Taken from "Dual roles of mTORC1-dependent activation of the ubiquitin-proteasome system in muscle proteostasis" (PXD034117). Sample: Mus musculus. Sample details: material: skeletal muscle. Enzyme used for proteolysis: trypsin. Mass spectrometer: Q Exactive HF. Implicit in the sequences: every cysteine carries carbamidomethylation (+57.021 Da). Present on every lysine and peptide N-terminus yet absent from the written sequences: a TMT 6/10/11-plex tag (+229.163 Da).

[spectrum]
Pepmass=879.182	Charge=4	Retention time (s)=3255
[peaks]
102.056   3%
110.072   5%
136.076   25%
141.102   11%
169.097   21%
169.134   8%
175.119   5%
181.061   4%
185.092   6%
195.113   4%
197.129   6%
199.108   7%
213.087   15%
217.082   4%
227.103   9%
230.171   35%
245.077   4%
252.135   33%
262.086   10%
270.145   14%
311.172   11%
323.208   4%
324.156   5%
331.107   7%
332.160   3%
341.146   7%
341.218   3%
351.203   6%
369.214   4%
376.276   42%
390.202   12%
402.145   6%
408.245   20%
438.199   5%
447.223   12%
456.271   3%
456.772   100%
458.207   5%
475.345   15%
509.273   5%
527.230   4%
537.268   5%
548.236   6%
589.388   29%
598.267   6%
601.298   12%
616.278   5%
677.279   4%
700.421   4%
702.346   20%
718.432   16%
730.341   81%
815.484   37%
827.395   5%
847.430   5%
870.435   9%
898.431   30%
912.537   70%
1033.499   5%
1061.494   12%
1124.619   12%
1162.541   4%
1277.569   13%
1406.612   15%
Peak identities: 376.276 y1+ +K, 475.345 y2+ +V, 589.388 y3+ +N, 718.432 y4+ +E, 815.484 y5+ +P, 408.245 y5++, 912.537 y6+ +P, 456.772 y6++, 1124.619 y8+ +PD, 390.202 b1+ +C, 447.223 b2+ +G, 601.298 b4+ +PG, 730.341 b5+ +E, 827.395 b6+ +P, 898.431 b7+ +A, 1061.494 b8+ +Y, 1162.541 b9+ +T, 1277.569 b10+ +D, 1406.612 b11+ +E, 700.421 y4-H2O+, 351.203 y4-NH3++, 702.346 a5+, 870.435 a7+, 1033.499 a8+, 141.102 int(PA-CO), 169.097 int(PA), 169.134 int(PV-CO), 185.092 int(PD-CO), 195.113 int(PP), 197.129 int(PV), 199.108 int(EP-CO), 213.087 int(PD), 217.082 int(TD), 227.103 int(EP), 245.077 int(DE), 252.135 int(PAT-H2O), 262.086 int(NM(ox)), 270.145 int(PAT), 311.172 int(PVN), 324.156 int(PPE), 332.160 int(PAY), 341.146 int(PEN), 369.214 int(PATV), 438.199 int(PPEN), 458.207 int(PVNM(ox)), 537.268 int(PPENV), 548.236 int(PAYTD), 616.278 int(PVNM(ox)SA), 677.279 int(PAYTDE), 102.056 immonium E, 136.076 immonium Y, 230.171 cleaved tag
Top candidate: CGPGEPAYTDEPVNM(ox)SAPATVPDPPENVK (confidence 99%)
Modified residues: oxidation on M15
Elemental formula: C146[13C]8H239N35[15N]2O52S2
Calculated monoisotopic mass: 3512.6845 Da
Share of listed intensity explained: 94%
Cleavages seen: 17 of 28
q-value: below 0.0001
Stretches of unproven order: P3-G4, P12-V21, P22-D23